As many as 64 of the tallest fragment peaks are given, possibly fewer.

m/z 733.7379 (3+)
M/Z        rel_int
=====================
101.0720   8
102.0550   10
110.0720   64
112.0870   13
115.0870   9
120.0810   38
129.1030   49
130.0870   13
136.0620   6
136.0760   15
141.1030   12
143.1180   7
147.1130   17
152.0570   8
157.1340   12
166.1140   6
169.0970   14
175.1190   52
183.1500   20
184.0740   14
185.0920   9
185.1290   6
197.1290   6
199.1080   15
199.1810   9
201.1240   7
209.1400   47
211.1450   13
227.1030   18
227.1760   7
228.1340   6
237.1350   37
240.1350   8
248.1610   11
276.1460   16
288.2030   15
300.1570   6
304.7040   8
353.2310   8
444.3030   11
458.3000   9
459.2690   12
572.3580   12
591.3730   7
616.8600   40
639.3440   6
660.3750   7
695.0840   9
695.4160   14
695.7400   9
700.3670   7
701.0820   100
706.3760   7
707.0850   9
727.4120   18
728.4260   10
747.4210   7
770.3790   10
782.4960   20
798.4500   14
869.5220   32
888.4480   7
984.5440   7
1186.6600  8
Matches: {"RLS[Phospho]RLPPLTTDSPLIVQGR": 0.99}
Mods: phosphorylation on S3
Explained intensity: 35%
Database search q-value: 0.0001
Species: Neurospora crassa
Neutral mass: 2198.192 Da
Marked peaks: 101.0720 [imm. Q] | 112.0870 [imm. R-NH3] | 175.1190 [y1] | 248.1610 [b4-H3PO4(2+)] | 304.7040 [b5-H3PO4(2+)] | 353.2310 [b6-H3PO4(2+)] | 458.3000 [b8-H3PO4(2+)] | 459.2690 [y4] | 572.3580 [y5] | 616.8600 [b11-H3PO4(2+)] | 660.3750 [b12-H3PO4(2+)] | 700.3670 [b12-H2O(2+)] | 701.0820 [parent-H3PO4(3+)] | 706.3760 [b5] | 747.4210 [y14(2+)] | 782.4960 [y7] | 869.5220 [y8] | 984.5440 [y9]

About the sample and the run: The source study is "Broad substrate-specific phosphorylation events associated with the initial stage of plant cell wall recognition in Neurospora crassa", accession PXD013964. The sample is from Neurospora crassa. Conditions of this sample: strain: FGSC 2489; genotype: wild type; medium: Vogel's salts, pre-grown on 2% sucrose; treatment: cellobiose; dose: 0.5%; time: 2 minute; extract: IMAC phosphopeptide enrichment. Proteins were subjected to digestion with trypsin. The instrument in this experiment was Q Exactive.